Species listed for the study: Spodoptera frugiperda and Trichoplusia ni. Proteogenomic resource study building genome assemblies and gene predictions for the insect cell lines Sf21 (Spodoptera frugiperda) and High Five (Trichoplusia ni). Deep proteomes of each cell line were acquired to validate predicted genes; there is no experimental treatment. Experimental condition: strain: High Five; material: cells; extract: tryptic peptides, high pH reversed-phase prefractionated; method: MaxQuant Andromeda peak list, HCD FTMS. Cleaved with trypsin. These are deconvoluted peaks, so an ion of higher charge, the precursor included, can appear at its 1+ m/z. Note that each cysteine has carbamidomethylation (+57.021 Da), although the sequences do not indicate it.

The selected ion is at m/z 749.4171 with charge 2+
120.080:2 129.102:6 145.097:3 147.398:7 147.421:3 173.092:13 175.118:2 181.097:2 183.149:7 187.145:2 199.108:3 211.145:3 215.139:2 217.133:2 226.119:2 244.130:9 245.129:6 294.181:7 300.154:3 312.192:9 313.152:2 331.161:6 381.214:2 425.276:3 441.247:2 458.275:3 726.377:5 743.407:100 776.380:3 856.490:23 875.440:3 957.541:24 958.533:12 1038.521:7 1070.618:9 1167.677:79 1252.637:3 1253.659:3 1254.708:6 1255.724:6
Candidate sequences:
#1 TAASPLTLPTSPSVR (confidence 99%)
Modified residues: none
Chemical formula: C65H112N18O22
Calculated mass: 1496.8199 Da
Explained intensity: 83%
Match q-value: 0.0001
Order taken from the database: T1-A2, P9-S11, P12-V14
Annotation:
- a2, 145.097
- b2, 173.092
- y1, 175.118
- internal PT-H2O, 181.097
- internal PL-CO, 183.149
- internal LT-CO, 187.145
- internal PT, 199.108
- internal PL, 211.145
- internal LT, 215.139
- b3-H2O, 226.119
- b3, 244.130
- internal PLT-H2O, 294.181
- internal PLT, 312.192
- b4-H2O, 313.152
- b4, 331.161
- internal PLTL, 425.276
- y4-NH3, 441.247
- y4, 458.275
- y7-NH3, 726.377
- y7, 743.407
- y8, 856.490
- y9, 957.541
- y10, 1070.618
- y11, 1167.677
- y12, 1254.708